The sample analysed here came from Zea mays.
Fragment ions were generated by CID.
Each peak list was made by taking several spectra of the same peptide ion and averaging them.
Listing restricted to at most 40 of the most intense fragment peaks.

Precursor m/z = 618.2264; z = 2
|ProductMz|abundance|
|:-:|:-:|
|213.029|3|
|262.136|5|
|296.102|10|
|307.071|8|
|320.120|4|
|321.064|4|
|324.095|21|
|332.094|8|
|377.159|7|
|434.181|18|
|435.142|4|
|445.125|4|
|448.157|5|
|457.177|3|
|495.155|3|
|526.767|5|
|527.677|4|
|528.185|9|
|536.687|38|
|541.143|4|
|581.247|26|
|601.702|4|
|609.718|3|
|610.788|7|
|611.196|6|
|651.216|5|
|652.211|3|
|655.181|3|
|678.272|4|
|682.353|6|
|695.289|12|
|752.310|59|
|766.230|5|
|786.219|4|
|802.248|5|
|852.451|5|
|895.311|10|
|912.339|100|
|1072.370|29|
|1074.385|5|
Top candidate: YC[Carbamidomethyl]C[Carbamidomethyl]GNFGDDK (99%)
Order taken from the database: D9-K10
Ions assigned: 262.136 y2; 296.102 a2; 320.120 int(FGD); 321.064 int(C[Carbamidomethyl]C[Carbamidomethyl]); 324.095 b2; 332.094 int(C[Carbamidomethyl]GN); 377.159 y3; 434.181 y4; 435.142 int(FGDD); 448.157 y8-NH3++; 527.677 y9-H2O++; 536.687 y9++; 541.143 b4; 581.247 y5; 655.181 b5; 678.272 y6-NH3; 695.289 y6; 752.310 y7; 802.248 b6; 895.311 y8-NH3; 912.339 y8; 1072.370 y9